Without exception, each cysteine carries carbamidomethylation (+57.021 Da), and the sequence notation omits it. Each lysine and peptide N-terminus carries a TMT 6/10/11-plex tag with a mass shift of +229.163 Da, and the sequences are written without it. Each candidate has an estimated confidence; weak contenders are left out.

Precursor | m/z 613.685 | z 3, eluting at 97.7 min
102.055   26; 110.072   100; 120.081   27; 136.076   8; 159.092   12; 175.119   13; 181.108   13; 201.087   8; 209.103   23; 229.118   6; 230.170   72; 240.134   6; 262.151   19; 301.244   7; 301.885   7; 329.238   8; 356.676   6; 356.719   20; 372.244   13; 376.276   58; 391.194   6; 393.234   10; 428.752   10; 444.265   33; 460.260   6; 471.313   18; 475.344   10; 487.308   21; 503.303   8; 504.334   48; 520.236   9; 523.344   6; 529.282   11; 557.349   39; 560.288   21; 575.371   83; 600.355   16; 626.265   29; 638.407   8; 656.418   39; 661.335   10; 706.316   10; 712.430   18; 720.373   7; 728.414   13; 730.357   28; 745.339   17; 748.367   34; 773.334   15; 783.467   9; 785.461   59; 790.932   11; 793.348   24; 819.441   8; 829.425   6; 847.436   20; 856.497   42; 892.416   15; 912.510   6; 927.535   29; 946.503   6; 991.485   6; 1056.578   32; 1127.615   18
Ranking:
#1 VDLVEAAEAHAQK: 0.99
Theoretical neutral mass: 1838.0304 Da
Bonds covered: 12 of 12
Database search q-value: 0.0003
Neutral mass: 1838.033 Da
Order not shown by the fragments: none
Fragment annotation: 376.276 y1, 504.334 y2, 575.371 y3, 712.430 y4, 356.719 y4^2, 783.467 y5, 912.510 y6, 329.238 b1, 444.265 b2, 557.349 b3, 656.418 b4, 785.461 b5, 856.497 b6, 927.535 b7, 1056.578 b8, 1127.615 b9, 487.308 y2-NH3, 638.407 b4-H2O, 301.244 a1, 181.108 internal AH-CO, 201.087 internal EA, 209.103 internal AH, 229.118 internal DL, 102.055 immonium E, 110.072 immonium H, 230.170 cleaved tag

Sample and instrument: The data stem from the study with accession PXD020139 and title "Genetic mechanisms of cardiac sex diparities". Taxonomy: Mus musculus. The sample: material: heart; mixed conditions: sexes and strains or genotypes in one TMT set; fraction: 3. Digestion was done with trypsin. The fragmentation method was HCD, and the measurements were made on Q Exactive HF.